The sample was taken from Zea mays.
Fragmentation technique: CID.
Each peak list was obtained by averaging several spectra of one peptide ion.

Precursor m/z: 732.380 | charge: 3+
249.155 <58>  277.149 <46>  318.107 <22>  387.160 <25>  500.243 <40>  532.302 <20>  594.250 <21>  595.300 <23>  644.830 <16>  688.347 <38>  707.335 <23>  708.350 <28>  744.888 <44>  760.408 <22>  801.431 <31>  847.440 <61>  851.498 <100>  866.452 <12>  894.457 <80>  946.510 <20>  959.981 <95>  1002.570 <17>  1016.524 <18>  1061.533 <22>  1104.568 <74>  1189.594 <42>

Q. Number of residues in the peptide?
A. It has 21 residues.

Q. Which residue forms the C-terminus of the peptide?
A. K = lysine.

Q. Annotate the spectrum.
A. 532.302 y5; 760.408 y7; 847.440 y8; 946.510 y9; 1061.533 y10; 1189.594 y12; 595.300 y12++; 644.830 y13++; 688.347 y14++; 744.888 y15++; 801.431 y16++; 894.457 y18++; 959.981 y19++; 1016.524 y20++; 277.149 b2; 594.250 b5; 707.335 b6; 249.155 a2; 318.107 internal MGE

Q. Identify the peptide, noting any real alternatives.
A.
1. YLMGEILSVGADVSEVEAGKK, 99%

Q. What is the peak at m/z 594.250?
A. At m/z 594.250: b5, corresponding to the first 5 residues (YLMGE), charge 1+.

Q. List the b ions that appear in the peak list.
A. b2, b5 and b6.

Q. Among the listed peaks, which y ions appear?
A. y5, y7, y8, y9, y10, y12, y13, y14, y15, y16, y18, y19 and y20.